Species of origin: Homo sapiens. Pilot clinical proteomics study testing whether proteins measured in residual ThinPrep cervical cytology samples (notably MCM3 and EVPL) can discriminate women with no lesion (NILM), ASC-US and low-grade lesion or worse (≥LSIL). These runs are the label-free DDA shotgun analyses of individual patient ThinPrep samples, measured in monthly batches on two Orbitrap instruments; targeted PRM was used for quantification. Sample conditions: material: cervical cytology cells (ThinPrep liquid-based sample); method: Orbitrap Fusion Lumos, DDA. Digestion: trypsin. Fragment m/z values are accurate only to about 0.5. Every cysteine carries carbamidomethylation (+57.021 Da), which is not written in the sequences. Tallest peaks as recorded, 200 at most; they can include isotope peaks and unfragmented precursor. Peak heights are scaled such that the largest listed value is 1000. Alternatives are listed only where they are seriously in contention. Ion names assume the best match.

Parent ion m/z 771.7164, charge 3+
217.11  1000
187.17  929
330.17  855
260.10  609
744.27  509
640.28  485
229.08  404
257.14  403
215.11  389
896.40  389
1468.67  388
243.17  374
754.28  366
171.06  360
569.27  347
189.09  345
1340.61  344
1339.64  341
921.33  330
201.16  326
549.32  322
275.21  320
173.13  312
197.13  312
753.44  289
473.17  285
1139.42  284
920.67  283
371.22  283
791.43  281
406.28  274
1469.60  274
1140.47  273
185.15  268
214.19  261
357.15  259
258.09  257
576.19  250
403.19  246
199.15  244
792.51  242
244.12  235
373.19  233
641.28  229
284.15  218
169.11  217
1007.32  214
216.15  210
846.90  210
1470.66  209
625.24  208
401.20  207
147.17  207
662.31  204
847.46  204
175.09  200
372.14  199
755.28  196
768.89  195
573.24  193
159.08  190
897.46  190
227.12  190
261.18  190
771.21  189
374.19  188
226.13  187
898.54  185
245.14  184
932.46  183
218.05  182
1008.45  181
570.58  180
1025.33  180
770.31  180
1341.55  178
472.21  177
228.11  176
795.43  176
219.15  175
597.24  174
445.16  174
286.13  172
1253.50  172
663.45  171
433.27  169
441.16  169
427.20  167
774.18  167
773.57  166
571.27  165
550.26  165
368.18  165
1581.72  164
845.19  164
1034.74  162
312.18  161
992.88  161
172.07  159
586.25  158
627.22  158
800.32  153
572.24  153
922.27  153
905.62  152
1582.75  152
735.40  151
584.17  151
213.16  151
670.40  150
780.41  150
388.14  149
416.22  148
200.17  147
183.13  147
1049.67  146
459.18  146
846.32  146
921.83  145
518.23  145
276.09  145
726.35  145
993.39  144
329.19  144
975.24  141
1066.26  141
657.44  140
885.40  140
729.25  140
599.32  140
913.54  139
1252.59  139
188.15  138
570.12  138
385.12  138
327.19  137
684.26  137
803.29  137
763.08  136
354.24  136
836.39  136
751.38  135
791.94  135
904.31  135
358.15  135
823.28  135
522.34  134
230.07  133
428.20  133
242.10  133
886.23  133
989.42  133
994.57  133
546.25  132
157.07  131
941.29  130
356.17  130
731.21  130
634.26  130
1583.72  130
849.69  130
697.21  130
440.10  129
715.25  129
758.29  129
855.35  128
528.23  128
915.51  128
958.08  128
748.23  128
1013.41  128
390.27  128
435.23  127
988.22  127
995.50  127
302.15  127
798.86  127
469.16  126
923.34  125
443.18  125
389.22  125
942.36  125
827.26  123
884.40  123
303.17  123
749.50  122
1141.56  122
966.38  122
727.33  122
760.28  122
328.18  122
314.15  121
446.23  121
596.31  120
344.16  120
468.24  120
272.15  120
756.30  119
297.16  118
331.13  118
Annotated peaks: 147.17: y1; 189.09: a2; 217.11: b2; 257.14: y2-H2O; 275.21: y2; 302.15: a3; 330.17: b3; 406.28: y3; 473.17: b4; 569.27: y4; 570.12: y4 13C; 586.25: b5-H2O; 640.28: y5; 641.28: y5 13C; 670.40: y11^2; 715.25: b6-NH3; 753.44: y6; 791.43: y13^2; 896.40: y7; 897.46: y7 13C; 921.33: y15^2; 1252.59: y10; 1339.64: y11; 1340.61: y11 13C; 1468.67: y12; 1469.60: y12 13C; 1581.72: y13; 1582.75: y13 13C
Candidate: TDLE[Methyl]MQIESLNEE[Methyl]LAYMKK
Posterior probability: 80%
Alternatives: TDLE[Methyl]MQIESLNE[Methyl]ELAYMKK, probability 5%
Too few site-determining ions to place the modification firmly.
Measured neutral mass: 2312.127 Da